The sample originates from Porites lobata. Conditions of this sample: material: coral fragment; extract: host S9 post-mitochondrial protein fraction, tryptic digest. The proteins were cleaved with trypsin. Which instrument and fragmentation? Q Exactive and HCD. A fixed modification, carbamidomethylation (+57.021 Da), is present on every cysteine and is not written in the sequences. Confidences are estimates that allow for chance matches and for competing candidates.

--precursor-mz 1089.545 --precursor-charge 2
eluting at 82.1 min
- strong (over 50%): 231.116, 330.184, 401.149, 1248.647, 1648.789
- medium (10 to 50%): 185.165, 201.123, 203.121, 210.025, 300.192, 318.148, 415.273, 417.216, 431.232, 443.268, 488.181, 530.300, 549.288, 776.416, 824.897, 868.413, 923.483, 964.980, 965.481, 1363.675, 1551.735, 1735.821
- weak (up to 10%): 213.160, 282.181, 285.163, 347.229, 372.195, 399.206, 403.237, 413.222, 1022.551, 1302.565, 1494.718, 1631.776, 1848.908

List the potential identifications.
MVVISPGMDPEVFNLSDSLK
Reliability: 99%
Alternatives: none close

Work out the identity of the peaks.
int. VI-CO: 185.17
int. IS: 201.12
a2: 203.12
int. VI: 213.16
b2: 231.12
int. VIS-H2O: 282.18
int. VIS: 300.19
b3: 330.18
y3: 347.23
int. PGMD: 401.15
a4: 415.27
b4: 443.27
b5: 530.30
y5: 549.29
y7: 776.42
y15++: 824.90
y16++: 868.41
y8: 923.48
y18-H2O++: 965.48
y9: 1022.55
y11: 1248.65
y12: 1363.68
y13: 1494.72
y14: 1551.74
y15: 1648.79
y16: 1735.82
y17: 1848.91

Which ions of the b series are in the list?
b2, b3, b4 and b5.

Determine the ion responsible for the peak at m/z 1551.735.
The peak at m/z 1551.735 is the ion y14, which here means the last 14 residues (GMDPEVFNLSDSLK), charge 1+.

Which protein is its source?
Glycosyl transferase family 1 domain-containing protein (PLOB_00045706, A0ABN8N6B5), residues 210 to 229.

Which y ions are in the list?
y3, y5, y7, y8, y9, y11, y12, y13, y14, y15, y16 and y17.